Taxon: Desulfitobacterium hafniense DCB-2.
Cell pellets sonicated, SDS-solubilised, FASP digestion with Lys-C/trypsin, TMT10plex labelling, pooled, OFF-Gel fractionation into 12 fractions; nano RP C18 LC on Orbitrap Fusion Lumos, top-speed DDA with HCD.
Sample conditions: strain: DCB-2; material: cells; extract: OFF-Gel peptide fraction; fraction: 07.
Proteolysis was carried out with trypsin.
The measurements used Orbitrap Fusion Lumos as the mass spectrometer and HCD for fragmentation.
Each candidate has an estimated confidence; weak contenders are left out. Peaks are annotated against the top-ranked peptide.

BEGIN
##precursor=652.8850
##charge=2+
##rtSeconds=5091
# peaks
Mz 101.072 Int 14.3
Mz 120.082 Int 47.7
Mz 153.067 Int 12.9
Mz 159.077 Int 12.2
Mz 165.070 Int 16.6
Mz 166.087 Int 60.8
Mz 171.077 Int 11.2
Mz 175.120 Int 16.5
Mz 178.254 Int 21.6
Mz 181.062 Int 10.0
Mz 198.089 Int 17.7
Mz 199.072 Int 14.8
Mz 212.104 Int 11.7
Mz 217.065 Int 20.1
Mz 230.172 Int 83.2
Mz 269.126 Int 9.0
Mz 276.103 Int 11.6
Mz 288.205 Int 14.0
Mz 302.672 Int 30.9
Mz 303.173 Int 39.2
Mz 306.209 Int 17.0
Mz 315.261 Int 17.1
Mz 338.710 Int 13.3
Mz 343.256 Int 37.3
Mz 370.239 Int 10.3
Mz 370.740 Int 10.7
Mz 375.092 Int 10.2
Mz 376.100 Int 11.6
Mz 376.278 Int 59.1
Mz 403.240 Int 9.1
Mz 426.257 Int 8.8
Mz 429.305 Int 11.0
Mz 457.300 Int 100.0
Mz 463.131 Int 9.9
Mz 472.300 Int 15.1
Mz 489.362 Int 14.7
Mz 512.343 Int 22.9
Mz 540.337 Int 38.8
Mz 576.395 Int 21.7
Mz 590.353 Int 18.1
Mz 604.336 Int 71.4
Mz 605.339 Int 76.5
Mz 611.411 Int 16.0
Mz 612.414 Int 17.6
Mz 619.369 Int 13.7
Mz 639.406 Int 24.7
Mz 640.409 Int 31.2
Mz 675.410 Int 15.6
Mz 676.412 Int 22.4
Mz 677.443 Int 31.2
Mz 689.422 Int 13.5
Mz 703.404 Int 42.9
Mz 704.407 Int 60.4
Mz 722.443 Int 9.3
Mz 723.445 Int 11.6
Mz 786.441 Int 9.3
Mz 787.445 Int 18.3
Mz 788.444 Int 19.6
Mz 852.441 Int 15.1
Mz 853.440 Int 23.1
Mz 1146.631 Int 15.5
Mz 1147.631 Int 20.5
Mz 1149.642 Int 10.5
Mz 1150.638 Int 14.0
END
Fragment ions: 101.072 immonium Q; 120.082 immonium F; 175.120 y1; 230.172 tag ion; 288.205 y2; 590.353 b4; 689.422 b5
Peptide matches:
1. [+229.1629]-GFGVVAQEIR 0.90
Modified residues: a TMT 6/10/11-plex tag on the N-terminus
Elemental formula: C56[13C]4H98N15[15N]O16
Monoisotopic mass: 1303.7451 Da
Mass error: +7.9 ppm
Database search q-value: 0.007
Protein: Methyl-accepting chemotaxis sensory transducer (Dhaf_1521, B8FP48)
Position in protein: 195-204
Organism: Desulfitobacterium hafniense